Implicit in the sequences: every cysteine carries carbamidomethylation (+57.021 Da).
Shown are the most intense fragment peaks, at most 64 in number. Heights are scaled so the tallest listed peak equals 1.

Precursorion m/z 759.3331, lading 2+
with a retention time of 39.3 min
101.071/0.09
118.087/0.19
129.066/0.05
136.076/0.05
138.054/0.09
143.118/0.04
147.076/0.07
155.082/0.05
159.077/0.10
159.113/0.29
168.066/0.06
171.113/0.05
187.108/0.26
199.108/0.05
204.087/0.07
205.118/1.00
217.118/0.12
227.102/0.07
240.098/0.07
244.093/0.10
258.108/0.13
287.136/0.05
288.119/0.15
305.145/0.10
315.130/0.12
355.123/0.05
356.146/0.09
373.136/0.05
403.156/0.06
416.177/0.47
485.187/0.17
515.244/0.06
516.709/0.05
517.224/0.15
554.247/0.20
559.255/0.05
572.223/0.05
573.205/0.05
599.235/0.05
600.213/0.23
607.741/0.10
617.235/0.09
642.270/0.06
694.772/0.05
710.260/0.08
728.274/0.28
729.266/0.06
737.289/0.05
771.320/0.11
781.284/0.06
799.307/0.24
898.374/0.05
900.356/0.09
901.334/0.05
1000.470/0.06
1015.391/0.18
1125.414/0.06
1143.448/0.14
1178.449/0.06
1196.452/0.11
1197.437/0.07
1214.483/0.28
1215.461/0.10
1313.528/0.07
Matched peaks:
y1+	118.087
y2+	205.118
b2+	159.077
b3+	288.119
b4+	416.177
b6+	642.270
b7+	771.320
b8+	900.356
b9+	1015.391
b10+	1143.448
b11+	1214.483
b12+	1313.528
y2-H2O+	187.108
b10-H2O+	1125.414
b11-H2O+	1196.452
b11-NH3+	1197.437
int. AV-CO	143.118
int. AV	171.113
int. PE-CO	199.108
int. PE	227.102
int. EQ-H2O	240.098
int. DQ	244.093
int. EQ	258.108
int. GEQ	315.130
int. EDQ-H2O	355.123
int. PEE	356.146
int. EDQ	373.136
int. PEEE	485.187
int. PEEED	600.213
int. PEEEDQ	728.274
Q immonium	101.071
Candidate: TGEQPEEEDQAVSV - firm, 99%
Modified residues: none; Elemental formula: C61H96N16O29; Theoretical neutral mass: 1516.6529 Da; Backbone bonds with an ion: 11 of 13; Protein: CRS1C-3 (Defa39, Q9D848); Neutral mass: 1516.652 Da

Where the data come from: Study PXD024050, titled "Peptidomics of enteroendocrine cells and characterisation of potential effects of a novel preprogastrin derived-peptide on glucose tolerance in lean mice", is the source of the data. The sample was taken from Mus musculus. Digestion protocol: none (no protease). The instrument was Q Exactive.